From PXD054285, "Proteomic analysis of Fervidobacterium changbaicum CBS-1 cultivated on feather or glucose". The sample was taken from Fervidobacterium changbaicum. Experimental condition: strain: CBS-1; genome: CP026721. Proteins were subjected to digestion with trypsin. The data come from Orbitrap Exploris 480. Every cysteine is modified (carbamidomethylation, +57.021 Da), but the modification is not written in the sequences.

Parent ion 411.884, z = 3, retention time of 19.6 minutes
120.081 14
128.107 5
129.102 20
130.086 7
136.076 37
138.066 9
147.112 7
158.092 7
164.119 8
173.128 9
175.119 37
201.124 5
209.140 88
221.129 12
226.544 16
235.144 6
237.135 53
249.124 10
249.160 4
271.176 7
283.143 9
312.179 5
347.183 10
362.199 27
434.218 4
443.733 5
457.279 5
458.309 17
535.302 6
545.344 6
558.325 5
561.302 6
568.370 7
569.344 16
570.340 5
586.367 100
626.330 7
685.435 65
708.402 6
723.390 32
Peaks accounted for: immonium F = 120.081, immonium Y = 136.076, y1-NH3 = 158.092, a2 = 173.128, y1 = 175.119, b2 = 201.124, y2 = 312.179, y6²⁺ = 362.199, y7²⁺ = 443.733, y5 = 626.330, y6 = 723.390
Suggested sequence: VTFYPGKEHR - 0.99
Bonds covered: 6 of 9
Protein: Probable 2,3-bisphosphoglycerate-independent phosphoglycerate mutase (apgM, A0ABX5QQ66)
Neutral mass: 1232.630 Da